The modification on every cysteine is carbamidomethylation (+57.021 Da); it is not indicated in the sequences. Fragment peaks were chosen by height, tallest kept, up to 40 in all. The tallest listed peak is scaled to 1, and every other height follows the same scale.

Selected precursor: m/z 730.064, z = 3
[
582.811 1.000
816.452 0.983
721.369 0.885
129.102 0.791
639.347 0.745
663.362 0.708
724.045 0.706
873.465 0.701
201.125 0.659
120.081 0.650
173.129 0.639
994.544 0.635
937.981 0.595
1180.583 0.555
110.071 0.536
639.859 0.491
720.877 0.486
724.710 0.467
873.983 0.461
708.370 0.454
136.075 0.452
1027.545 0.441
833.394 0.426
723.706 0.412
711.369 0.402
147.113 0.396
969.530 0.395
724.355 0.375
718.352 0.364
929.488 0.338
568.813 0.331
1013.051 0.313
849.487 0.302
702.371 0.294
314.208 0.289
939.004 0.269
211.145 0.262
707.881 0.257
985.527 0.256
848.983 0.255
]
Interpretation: SLLENPLKLPLHHEDAFSK [0.90]
Modified residues: none; Elemental formula: C100H158N26O29; Theoretical neutral mass: 2187.1688 Da; Backbone bonds with an ion: 8 of 18; Observed mass: 2187.170 Da; Stretches of unproven order: S1-L2, P6-L7, K8-L9, P10-H12, H13-S18
Fragment assignments: 110.071 is imm H, 120.081 is imm F, 129.102 is y1-H2O, 147.113 is y1, 173.129 is a2, 201.125 is b2, 211.145 is internal-PL, 314.208 is b3, 663.362 is y17+++, 702.371 is y12-H2O++, 711.369 is y12++, 816.452 is y14++, 833.394 is y7, 873.465 is y15++, 929.488 is y16-NH3++, 937.981 is y16++, 985.527 is y17-H2O++, 994.544 is y17++, 1180.583 is y10

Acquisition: Recorded for this sample: run type: standard. Fragmentation = HCD. Sample: chemically synthesised peptides.